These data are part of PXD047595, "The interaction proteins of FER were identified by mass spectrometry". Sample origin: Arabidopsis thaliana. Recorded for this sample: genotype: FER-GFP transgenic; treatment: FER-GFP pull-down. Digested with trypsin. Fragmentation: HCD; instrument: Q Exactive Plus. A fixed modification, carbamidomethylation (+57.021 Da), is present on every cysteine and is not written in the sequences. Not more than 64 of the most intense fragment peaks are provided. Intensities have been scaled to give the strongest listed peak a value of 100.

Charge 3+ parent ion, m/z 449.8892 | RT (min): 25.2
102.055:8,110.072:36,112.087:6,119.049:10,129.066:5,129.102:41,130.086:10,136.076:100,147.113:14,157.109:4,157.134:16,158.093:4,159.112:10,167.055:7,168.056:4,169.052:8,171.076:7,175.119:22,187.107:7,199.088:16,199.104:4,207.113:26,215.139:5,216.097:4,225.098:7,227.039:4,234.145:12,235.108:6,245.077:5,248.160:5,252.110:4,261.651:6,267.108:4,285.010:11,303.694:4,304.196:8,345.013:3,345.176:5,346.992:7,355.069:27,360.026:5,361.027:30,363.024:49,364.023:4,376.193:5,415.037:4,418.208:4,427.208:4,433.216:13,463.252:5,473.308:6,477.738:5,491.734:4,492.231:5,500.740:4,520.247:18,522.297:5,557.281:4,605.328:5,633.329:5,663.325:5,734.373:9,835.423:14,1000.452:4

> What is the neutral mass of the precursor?
1346.646 Da [(m/z − 1.00728) × 3].

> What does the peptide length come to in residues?
11 residues long.

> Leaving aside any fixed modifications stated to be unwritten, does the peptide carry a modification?
No reportable modification.

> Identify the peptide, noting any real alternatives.
  YAIEEHNKESK, 0.98

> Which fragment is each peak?
102.06 imm E
110.07 imm H
129.10 y1-H2O
130.09 y1-NH3
136.08 imm Y
147.11 y1
207.11 a2
234.15 y2
235.11 b2
345.18 y3-H2O
427.21 y7-H2O^2
491.73 y8-H2O^2
492.23 y8-NH3^2
500.74 y8^2
557.28 y9^2
605.33 y5